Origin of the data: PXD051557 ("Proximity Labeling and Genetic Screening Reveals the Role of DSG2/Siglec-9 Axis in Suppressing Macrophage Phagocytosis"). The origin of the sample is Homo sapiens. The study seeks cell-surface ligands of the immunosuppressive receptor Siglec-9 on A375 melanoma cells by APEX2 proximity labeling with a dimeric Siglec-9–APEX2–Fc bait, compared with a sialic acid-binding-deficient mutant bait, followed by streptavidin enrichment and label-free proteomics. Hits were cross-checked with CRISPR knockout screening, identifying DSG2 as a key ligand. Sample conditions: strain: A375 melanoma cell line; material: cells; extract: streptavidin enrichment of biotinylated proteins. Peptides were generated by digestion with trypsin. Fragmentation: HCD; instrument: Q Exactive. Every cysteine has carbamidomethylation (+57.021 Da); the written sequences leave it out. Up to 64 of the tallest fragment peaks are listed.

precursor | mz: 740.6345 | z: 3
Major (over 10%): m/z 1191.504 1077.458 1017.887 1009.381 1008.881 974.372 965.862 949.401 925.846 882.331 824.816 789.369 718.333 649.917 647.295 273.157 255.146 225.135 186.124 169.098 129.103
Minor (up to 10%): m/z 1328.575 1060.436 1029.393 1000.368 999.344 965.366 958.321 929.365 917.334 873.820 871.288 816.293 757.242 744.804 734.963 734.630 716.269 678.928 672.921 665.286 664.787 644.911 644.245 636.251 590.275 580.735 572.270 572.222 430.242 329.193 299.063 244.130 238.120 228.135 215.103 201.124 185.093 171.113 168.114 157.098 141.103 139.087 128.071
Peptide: GKSPSDCCHNQCAAGCTGPR [very strong, 99%]
Mods: only the fixed ones; Chemical formula: C83H134N32O32S4; Monoisotopic mass: 2218.8725 Da; Error: +4.1 ppm; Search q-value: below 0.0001; Protein match: Epidermal growth factor receptor (EGFR, P00533); Taxon: Homo sapiens; Precursor neutral mass: 2218.882 Da; Residues the ladder does not order: G1-K2, G18-R20
Peak labels:
  157.098 internal SP-CO
  168.114 b2-H2O
  169.098 b2-NH3
  185.093 internal SP
  186.124 b2
  255.146 b3-H2O
  273.157 b3
  329.193 y3
  430.242 y4
  572.222 b10^2
  572.270 b6
  590.275 y5
  636.251 b11^2
  647.295 y6
  649.917 y17^3
  664.787 y12^2
  665.286 y12^2 iso1
  678.928 y18^3
  716.269 b12^2
  718.333 y7
  734.630 precursor-H2O^3
  734.963 precursor-NH3^3
  744.804 y13^2
  757.242 internal PSDCCH
  789.369 y8
  824.816 y14^2
  873.820 y15-NH3^2
  882.331 y15^2
  917.334 y16-NH3^2
  925.846 y16^2
  949.401 y9
  965.366 y17-H2O^2
  965.862 b18-H2O^2
  974.372 y17^2
  1008.881 y18-H2O^2
  1009.381 y18-NH3^2
  1017.887 y18^2
  1029.393 b9
  1060.436 y10-NH3
  1077.458 y10
  1191.504 y11
  1328.575 y12